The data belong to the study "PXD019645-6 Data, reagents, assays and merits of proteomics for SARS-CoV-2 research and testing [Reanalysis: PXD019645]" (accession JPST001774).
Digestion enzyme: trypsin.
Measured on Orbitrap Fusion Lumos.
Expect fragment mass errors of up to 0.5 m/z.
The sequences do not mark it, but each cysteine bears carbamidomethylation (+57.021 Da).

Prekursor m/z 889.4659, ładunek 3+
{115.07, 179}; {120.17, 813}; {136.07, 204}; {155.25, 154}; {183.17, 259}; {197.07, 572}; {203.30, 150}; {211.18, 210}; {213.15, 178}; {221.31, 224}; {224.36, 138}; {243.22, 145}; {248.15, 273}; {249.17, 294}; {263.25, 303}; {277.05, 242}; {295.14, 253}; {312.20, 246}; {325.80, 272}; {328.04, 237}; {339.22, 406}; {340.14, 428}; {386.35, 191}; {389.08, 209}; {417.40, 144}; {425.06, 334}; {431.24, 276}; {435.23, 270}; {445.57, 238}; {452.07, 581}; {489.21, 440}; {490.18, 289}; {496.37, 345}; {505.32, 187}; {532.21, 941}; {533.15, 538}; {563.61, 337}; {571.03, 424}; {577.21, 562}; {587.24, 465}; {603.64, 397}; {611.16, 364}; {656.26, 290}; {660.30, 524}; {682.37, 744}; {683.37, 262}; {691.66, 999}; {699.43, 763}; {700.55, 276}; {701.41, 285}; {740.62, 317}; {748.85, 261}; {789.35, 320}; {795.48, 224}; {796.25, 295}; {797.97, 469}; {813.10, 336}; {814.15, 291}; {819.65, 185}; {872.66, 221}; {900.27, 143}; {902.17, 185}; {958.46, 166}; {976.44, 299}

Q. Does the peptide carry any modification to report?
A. The answer is no.

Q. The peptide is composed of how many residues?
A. Its length is 22 residues.

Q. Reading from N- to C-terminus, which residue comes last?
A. Lysine, K.

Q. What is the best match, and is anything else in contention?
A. RLFDKETFDNDPVLYNPLQITK
Posterior probability: 0.99

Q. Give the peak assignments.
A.
120.17,Imm-F
136.07,Imm-Y
248.15,y2
489.21,y4
532.21,b4
577.21,b9(2+)
660.30,b5
682.37,b11-18(2+) or y6-17
691.66,b11(2+)
699.43,y6
700.55,y6 isotope
748.85,y13-18(2+)
789.35,b6 or b13(2+)
958.46,y8-18
976.44,y8

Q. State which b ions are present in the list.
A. b4, b5, b9 and b11.

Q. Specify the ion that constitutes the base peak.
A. The signal at m/z 691.66 corresponds to b11(2+), namely the first 11 residues (RLFDKETFDND), charge 2+.

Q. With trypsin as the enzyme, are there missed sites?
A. 2, after R1 and K5.

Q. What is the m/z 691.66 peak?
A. Ion b11(2+) is the peak at m/z 691.66: the first 11 residues (RLFDKETFDND), charge 2+.